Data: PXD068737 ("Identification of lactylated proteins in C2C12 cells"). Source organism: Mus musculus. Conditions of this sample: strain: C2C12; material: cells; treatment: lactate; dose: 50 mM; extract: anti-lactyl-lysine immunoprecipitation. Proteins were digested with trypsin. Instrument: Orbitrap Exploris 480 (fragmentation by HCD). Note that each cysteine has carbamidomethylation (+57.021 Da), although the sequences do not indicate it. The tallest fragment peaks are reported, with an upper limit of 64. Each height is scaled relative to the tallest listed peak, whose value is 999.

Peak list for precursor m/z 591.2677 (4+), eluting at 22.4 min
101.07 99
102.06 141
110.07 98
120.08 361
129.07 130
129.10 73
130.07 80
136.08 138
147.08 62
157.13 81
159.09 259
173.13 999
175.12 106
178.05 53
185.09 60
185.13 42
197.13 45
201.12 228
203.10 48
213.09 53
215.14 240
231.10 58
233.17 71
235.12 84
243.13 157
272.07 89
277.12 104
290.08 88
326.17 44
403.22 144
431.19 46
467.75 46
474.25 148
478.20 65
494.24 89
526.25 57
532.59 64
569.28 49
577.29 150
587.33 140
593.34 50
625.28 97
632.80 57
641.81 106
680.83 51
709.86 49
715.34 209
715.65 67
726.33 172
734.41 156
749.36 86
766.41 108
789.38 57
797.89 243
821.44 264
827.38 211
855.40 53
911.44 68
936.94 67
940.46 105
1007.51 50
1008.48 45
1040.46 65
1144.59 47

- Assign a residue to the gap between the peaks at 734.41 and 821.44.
  Measured gap 87.03 versus residue mass 87.03: a match to serine (S).

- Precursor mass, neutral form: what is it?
  Mass (neutral) 2361.042 Da, computed as (m/z − 1.00728) × 4.

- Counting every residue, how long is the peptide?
  19 residues long.

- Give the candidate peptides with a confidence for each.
  TVECYDPHTDHWSFLAPMR, probability 0.99

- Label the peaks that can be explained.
  102.06 [imm(E)]; 110.07 [imm(H)]; 120.08 [imm(F)]; 136.08 [imm(Y)]; 157.13 [internal LA-28]; 159.09 [imm(W)]; 173.13 [a2]; 175.12 [y1]; 185.09 [internal DP-28]; 185.13 [internal LA]; 201.12 [b2]; 213.09 [internal DP]; 235.12 [internal PH]; 272.07 [internal EC-18]; 290.08 [internal EC]; 403.22 [y3]; 474.25 [y4]; 587.33 [y5]; 680.83 [y11^2]; 734.41 [y6]; 749.36 [y12^2]; 789.38 [y13-17^2]; 797.89 [y13^2]; 821.44 [y7]; 855.40 [y14^2]; 936.94 [y15^2]; 1007.51 [y8]; 1144.59 [y9]

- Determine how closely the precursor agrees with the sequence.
  The theoretical value, m/z 591.2649, yields a relative error of +4.7 ppm.

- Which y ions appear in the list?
  y1, y3, y4, y5, y6, y7, y8, y9, y11, y12, y13, y14 and y15.

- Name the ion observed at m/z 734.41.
  m/z 734.41, ion y6, the last 6 residues (FLAPMR), charge 1+.

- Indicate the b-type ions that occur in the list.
  b2.